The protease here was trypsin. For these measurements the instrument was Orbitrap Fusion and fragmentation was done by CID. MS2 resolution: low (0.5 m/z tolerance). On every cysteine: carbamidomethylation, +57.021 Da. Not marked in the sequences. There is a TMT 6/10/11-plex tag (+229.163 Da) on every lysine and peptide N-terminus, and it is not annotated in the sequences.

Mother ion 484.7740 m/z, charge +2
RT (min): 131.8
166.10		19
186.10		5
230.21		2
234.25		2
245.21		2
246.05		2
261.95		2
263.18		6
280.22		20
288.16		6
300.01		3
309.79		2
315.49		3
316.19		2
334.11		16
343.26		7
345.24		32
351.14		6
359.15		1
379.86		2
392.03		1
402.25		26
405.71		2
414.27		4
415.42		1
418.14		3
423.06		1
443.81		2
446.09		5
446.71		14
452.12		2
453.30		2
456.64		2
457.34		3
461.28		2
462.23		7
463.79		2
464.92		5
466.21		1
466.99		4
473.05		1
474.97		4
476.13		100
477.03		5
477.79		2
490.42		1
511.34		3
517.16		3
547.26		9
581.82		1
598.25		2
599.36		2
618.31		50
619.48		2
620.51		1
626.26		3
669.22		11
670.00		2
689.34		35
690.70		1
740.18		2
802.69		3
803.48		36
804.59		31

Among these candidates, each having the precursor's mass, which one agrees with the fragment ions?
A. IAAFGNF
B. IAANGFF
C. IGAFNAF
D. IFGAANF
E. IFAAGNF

Answer: D
Matched ions (b and y): 7 for A, 6 for B, 6 for C, 10 for D and 7 for E.

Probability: 99%
Fragment assignments: 166.10 y1; 263.18 y2-NH3; 280.22 y2; 334.11 y3-NH3; 343.26 b1; 351.14 y3; 476.13 parent-H2O^2; 547.26 b3; 618.31 b4; 619.48 b4 isotope; 626.26 y6; 689.34 b5; 803.48 b6